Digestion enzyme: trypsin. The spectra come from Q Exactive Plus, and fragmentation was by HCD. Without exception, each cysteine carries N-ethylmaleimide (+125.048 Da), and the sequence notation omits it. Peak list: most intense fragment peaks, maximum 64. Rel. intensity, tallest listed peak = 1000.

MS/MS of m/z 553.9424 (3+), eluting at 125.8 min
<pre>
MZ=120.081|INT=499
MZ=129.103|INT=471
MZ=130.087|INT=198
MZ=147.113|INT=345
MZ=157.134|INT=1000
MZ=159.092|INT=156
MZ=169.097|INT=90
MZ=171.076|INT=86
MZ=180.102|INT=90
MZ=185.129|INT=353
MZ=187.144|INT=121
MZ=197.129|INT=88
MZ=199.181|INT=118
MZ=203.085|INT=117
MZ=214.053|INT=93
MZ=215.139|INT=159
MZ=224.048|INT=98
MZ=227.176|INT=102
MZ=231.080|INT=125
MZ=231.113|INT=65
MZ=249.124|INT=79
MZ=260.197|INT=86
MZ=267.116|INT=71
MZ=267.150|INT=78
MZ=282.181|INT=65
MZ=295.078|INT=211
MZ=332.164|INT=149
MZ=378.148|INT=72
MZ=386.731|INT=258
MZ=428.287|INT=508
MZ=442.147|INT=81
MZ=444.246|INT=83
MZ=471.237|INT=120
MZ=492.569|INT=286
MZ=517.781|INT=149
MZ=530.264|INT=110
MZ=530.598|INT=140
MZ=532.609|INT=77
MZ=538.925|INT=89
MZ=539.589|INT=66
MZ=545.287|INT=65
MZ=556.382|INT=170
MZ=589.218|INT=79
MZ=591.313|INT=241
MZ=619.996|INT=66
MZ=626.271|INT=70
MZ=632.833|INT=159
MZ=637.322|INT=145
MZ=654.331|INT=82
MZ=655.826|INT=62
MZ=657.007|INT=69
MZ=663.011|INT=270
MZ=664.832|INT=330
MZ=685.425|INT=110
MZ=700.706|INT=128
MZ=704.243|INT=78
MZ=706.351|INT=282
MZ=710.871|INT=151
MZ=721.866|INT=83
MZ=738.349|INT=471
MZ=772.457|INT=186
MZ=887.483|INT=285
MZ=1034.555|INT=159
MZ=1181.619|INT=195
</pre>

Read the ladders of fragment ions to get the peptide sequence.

The 3+ precursor ion, m/z 553.9424, has neutral mass 1658.805 Da.

y fragments, read from the C-terminus, starting with one water and one proton (19.018):
y1 147.113: +128.095 = K
y2 260.197: +113.084 = L/I
y4 428.287: +168.090 = a gap (could be A + P, in either order)
y5 556.382: +128.095 = K
y6 685.425: +129.043 = E
y7 772.457: +87.032 = S
y8 887.483: +115.026 = D
y9 1034.555: +147.072 = F
y10 1181.619: +147.064 = F
Between the last y ion and the whole peptide (MH+): 478.19 = a gap, not read here

b series (read from the N-terminus; start 1.007, a proton):
b2 185.129: +184.122 = a gap (could be A + L/I, in either order)
b3 332.164: +147.035 = M(+15.99)
b5 626.271: +294.107 = a gap (could be F + M(+15.99), or M + Y, in either order)

Given the precursor mass, the b ion at 332.164 and the y ion at 1181.619 break bonds that are 147.04 apart: M(+15.99)

From these steps alone: [184.122]M[Oxidation]M[Oxidation]FFDSEK[168.090]LK. L = Leu or Ile.

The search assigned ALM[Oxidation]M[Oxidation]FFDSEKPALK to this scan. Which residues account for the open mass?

- AL: calculated 184.121, observed 184.122
- PA: calculated 168.090, observed 168.090
Whole peptide: calculated 1658.805 Da, measured 1658.805.

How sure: 99%
Annotated peaks: y1+ 147.113 | y2+ 260.197 | y4+ 428.287 | y5+ 556.382 | y6+ 685.425 | y7+ 772.457 | y7++ 386.731 | y8+ 887.483 | y8++ 444.246 | y9+ 1034.555 | y9++ 517.781 | y10+ 1181.619 | y10++ 591.313 | y11++ 664.832 | y12++ 738.349 | y12+++ 492.569 | y13+++ 530.264 | b2+ 185.129 | b3+ 332.164 | b5+ 626.271 | y1-H2O+ 129.103 | y1-NH3+ 130.087 | y11-CH4SO++ 632.833 | y11-H2O++ 655.826 | y12-CH4SO++ 706.351 | a2+ 157.134 | precursor-CH4SO+++ 532.609 | internal-PA 169.097 | internal-PAL 282.181 | internal-M[Oxidation]M[Oxidation] 295.078 | internal-M[Oxidation]M[Oxidation]F 442.147 | internal-M[Oxidation]M[Oxidation]FF 589.218 | F immonium 120.081 | y13+++ isotope 530.598